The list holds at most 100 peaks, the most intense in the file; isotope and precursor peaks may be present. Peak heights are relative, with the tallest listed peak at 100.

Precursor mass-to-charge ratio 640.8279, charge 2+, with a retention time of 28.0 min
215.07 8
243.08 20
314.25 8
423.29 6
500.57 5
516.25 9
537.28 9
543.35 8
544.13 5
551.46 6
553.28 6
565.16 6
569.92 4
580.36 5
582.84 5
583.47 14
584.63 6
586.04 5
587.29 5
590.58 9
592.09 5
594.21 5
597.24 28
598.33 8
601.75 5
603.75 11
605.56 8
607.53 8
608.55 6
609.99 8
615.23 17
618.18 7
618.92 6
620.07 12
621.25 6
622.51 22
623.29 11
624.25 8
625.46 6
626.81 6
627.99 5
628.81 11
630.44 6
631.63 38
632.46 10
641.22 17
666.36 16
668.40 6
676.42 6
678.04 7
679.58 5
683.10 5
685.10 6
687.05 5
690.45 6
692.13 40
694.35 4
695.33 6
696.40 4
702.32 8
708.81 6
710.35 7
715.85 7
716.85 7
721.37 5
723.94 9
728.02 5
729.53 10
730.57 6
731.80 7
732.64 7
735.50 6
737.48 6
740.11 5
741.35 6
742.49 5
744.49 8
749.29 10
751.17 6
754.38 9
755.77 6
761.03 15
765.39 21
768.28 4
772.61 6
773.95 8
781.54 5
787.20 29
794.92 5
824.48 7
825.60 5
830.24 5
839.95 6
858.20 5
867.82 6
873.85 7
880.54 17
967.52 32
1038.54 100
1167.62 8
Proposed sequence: IEASDVENYIK
ID confidence: 0.99
Modified residues: none
Intensity explained: 36%
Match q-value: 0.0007
Protein's organism: Mesomycoplasma hyopneumoniae
Observed mass: 1279.641 Da
Fragment ions:
- 423.29: y3
- 537.28: y4
- 666.36: y5
- 765.39: y6
- 880.54: y7
- 967.52: y8
- 1038.54: y9
- 1167.62: y10
- 243.08: b2
- 314.25: b3
- 516.25: b5
- 615.23: b6
- 744.49: b7
- 597.24: b6-H2O
- 215.07: a2
- 587.29: a6
- 631.63: parent-H2O 2+
- 598.33: b6-H2O isotope

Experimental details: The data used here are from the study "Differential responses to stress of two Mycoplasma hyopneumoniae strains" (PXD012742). The study's record names Mesomycoplasma hyopneumoniae J and Mesomycoplasma hyopneumoniae 7448. The study compares proteome responses to heat and oxidative stress between a pathogenic (7448) and a non-pathogenic (J) strain of Mycoplasma hyopneumoniae. Cultures of each strain were grown under control or stress conditions, with biological replicates each analysed twice by LC-MS/MS. The sample: strain: 7448; treatment: control (no stress). Enzyme used for proteolysis: trypsin. Run on LTQ Orbitrap Elite, fragmented with CID. The fragment scans are low resolution (about ±0.5 m/z).